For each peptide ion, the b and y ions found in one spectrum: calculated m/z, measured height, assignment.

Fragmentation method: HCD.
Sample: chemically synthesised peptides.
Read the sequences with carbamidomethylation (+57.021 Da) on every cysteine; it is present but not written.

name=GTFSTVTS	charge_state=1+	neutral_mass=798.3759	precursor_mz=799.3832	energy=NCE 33
"peak_mz","norm. int.","assignment"
"159.076","593","b2"
"207.098","999","y2"
"306.145","624","b3"
"393.177","937","b4"
"494.225","562","b5"
"593.293","125","b6"
"694.341","156","b7"

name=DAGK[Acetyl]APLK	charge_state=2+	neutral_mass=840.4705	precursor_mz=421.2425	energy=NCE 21
"peak_mz","norm. int.","assignment"
"147.113","60","y1"
"187.071","340","b2"
"244.093","30","b3"
"260.197","10","y2"
"299.700","20","y5++"
"328.211","130","y6++"
"357.250","140","y3"
"363.729","110","y7++"
"414.198","50","b4"
"428.287","230","y4"
"485.235","40","b5"
"598.392","80","y5"
"655.414","999","y6"
"695.372","10","b7"
"726.451","10","y7"

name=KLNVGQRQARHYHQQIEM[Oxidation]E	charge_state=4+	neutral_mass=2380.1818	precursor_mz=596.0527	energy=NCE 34
"peak_mz","norm. int.","assignment"
"148.060","420","y1"
"242.186","40","b2"
"295.096","430","y2"
"424.138","30","y3"
"484.604","10","b12+++"
"530.290","190","b13+++"
"572.977","619","b14+++"
"615.663","999","b15+++"
"644.871","20","b11++"
"653.357","190","b16+++"
"696.372","270","b17+++"
"726.403","30","b12++"
"745.383","40","b18+++"
"794.932","250","b13++"
"858.961","230","b14++"
"922.991","80","b15++"
"1044.054","10","b17++"

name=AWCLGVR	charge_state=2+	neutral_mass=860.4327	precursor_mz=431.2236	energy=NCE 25
"peak_mz","norm. int.","assignment"
"175.119","30","y1"
"258.124","260","b2"
"302.665","50","y5++"
"331.209","130","y3"
"395.705","80","y6++"
"418.154","70","b3"
"444.293","220","y4"
"604.324","999","y5"
"790.403","20","y6"

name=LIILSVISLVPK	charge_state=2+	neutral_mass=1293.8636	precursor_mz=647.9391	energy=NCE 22
"peak_mz","norm. int.","assignment"
"227.175","579","b2"
"244.166","549","y2"
"340.259","589","b3"
"453.344","270","b4"
"534.855","110","y10++"
"540.376","160","b5"
"543.350","90","y5"
"639.444","270","b6"
"656.434","370","y6"
"752.528","90","b7"
"755.503","539","y7"
"842.535","999","y8"
"955.619","420","y9"
"1051.713","110","b10"
"1068.703","629","y10"

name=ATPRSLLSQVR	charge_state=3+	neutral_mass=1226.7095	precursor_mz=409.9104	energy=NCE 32
"peak_mz","norm. int.","assignment"
"173.092","90","b2"
"175.119","70","y1"
"274.187","30","y2"
"402.246","30","y3"
"479.793","20","y8++"
"489.278","190","y4"
"528.320","999","y9++"
"578.844","30","y10++"
"602.362","50","y5"
"626.362","30","b6"
"715.446","10","y6"
"802.478","60","y7"

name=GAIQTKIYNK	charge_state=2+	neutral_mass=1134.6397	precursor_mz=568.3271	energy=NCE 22
"peak_mz","norm. int.","assignment"
"129.066","50","b2"
"147.113","300","y1"
"242.150","559","b3"
"261.156","330","y2"
"370.208","170","b4"
"424.219","350","y3"
"447.756","440","y7++"
"471.256","160","b5"
"504.298","999","y8++"
"537.303","290","y4"
"599.351","70","b6"
"665.398","260","y5"
"712.435","270","b7"
"766.446","589","y6"
"875.499","230","b8"
"894.504","480","y7"
"989.541","190","b9"

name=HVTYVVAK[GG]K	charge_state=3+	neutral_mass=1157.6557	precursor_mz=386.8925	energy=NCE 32
"peak_mz","norm. int.","assignment"
"147.113","90","y1"
"237.135","999","b2"
"338.182","420","b3"
"389.251","200","y2"
"460.288","250","y3"
"501.246","839","b4"
"559.356","190","y4"
"600.314","440","b5"
"658.425","20","y5"
"699.382","70","b6"
"770.420","40","b7"

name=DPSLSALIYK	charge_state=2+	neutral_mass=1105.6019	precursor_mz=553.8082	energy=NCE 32
"peak_mz","norm. int.","assignment"
"147.113","180","y1"
"213.087","370","b2"
"300.119","460","b3"
"310.176","559","y2"
"413.203","50","b4"
"423.260","230","y3"
"496.295","430","y9++"
"500.235","40","b5"
"536.344","90","y4"
"571.272","40","b6"
"607.381","190","y5"
"684.356","90","b7"
"694.413","999","y6"
"797.440","20","b8"
"807.497","350","y7"
"894.529","569","y8"
"991.582","20","y9"

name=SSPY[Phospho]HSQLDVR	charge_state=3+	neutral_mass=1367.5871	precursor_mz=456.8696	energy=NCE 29
"peak_mz","norm. int.","assignment"
"175.071","250","b2"
"175.119","150","y1"
"274.187","999","y2"
"389.214","160","y3"
"427.728","70","y7++"
"502.298","160","y4"
"549.242","140","y8++"
"597.769","949","y9++"
"630.357","70","y5"
"641.285","70","y10++"
"717.389","160","y6"
"854.448","170","y7"
"1097.478","30","y8"

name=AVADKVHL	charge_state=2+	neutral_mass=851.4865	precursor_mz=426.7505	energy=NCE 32
"peak_mz","norm. int.","assignment"
"132.102","30","y1"
"171.113","460","b2"
"242.150","30","b3"
"248.666","10","y4++"
"269.161","999","y2"
"306.179","40","y5++"
"341.698","210","y6++"
"357.177","10","b4"
"361.203","20","b7++"
"368.229","160","y3"
"391.232","150","y7++"
"496.324","150","y4"
"584.340","30","b6"
"611.351","210","y5"
"682.388","839","y6"
"721.399","20","b7"
"781.457","40","y7"

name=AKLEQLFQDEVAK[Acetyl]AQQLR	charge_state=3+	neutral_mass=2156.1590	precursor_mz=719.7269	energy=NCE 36
"peak_mz","norm. int.","assignment"
"175.119","340","y1"
"200.139","40","b2"
"288.203","170","y2"
"416.262","160","y3"
"544.320","470","y4"
"570.325","130","b5"
"615.357","989","y5"
"683.409","180","b6"
"785.463","619","y6"
"830.477","160","b7"
"856.500","999","y7"
"955.568","220","y8"
"958.536","50","b8"
"1073.563","180","b9"
"1084.611","70","y9"
"1199.638","60","y10"
"1202.605","160","b10"
"1301.674","50","b11"
"1372.711","40","b12"

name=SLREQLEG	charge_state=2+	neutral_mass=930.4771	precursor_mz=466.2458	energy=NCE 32
"peak_mz","norm. int.","assignment"
"201.123","40","b2"
"205.082","60","y2"
"307.666","90","b5++"
"318.166","10","y3"
"357.224","80","b3"
"364.208","50","b6++"
"486.267","120","b4"
"614.326","999","b5"
"727.410","589","b6"
"731.368","80","y6"
"856.452","30","b7"